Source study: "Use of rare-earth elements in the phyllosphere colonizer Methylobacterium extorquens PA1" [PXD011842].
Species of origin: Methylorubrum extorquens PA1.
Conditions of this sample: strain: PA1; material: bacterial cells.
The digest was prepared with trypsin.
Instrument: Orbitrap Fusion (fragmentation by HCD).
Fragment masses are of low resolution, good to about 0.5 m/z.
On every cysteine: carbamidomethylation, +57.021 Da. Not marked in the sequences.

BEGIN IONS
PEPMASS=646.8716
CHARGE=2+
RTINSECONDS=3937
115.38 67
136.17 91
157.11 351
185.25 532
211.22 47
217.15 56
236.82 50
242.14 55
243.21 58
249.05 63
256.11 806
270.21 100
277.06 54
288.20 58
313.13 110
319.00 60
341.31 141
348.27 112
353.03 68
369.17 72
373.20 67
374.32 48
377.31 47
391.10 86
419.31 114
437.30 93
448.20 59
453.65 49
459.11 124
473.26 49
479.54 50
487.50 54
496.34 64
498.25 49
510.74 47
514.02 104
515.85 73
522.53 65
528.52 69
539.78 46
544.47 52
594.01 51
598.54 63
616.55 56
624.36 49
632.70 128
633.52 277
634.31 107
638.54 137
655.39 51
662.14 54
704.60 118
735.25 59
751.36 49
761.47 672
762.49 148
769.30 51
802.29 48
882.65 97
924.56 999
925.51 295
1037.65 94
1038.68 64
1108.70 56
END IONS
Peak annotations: 437.30 y3 | 633.52 y5 | 704.60 y6 | 761.47 y7 | 924.56 y8 | 1037.65 y9 | 1108.70 y10 | 185.25 b2 | 256.11 b3 | 369.17 b4 | 419.31 y3-H2O | 157.11 a2 | 341.31 a4 | 136.17 imm. Y | 762.49 y7 M+1 | 925.51 y8 M+1 | 1038.68 y9 M+1
Plausible peptides:
  ALAIYGAPVYVR, confident
Mods: none
Theoretical neutral mass: 1291.7289 Da
Bonds covered: 7 of 11
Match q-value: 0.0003
From protein: 4-hydroxy-3-methylbut-2-enyl diphosphate reductase (ispH, A0A1P8QTY5)
Residues: 51-62
Taxon: Methylorubrum extorquens
Residues the ladder does not order: A1-L2, P8-V9, Y10-R12